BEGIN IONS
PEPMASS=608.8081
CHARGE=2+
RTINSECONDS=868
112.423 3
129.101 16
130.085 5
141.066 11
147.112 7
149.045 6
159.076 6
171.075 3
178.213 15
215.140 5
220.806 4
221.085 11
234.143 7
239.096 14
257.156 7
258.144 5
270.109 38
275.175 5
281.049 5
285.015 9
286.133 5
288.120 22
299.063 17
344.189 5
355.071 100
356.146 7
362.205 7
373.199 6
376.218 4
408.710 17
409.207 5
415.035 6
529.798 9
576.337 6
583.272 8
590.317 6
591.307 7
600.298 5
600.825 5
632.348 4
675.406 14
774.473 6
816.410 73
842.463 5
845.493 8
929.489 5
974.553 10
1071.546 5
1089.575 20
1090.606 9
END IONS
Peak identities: [(147.112, "y1 +K"), (234.143, "y2 +S"), (362.205, "y3 +Q"), (590.317, "y5 +EV"), (816.410, "y7 +PE"), (408.710, "y7++"), (929.489, "y8 +I"), (159.076, "b2 +AS"), (288.120, "b3 +E"), (129.101, "y1-H2O"), (130.085, "y1-NH3"), (344.189, "y3-H2O"), (141.066, "b2-H2O"), (270.109, "b3-H2O"), (600.298, "prec-NH3++"), (356.146, "internal PEE"), (583.272, "internal PEEVQ")]
Peptide matches: {"ASEIPEEVQSK": 0.99}
Error: +2.8 ppm; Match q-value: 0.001; Protein: Uncharacterized protein (I4F81_012604, A0ACC3CIZ3); Residues: 118-128; Order not fixed by the main ion series: A1-S2, P5-E6, E7-V8

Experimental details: Material from Pyropia haitanensis was analysed. The sample: material: thalli; treatment: desiccation to 5% relative water content. Proteins were digested with trypsin. The measurements used Orbitrap Fusion Lumos as the mass spectrometer and HCD for fragmentation.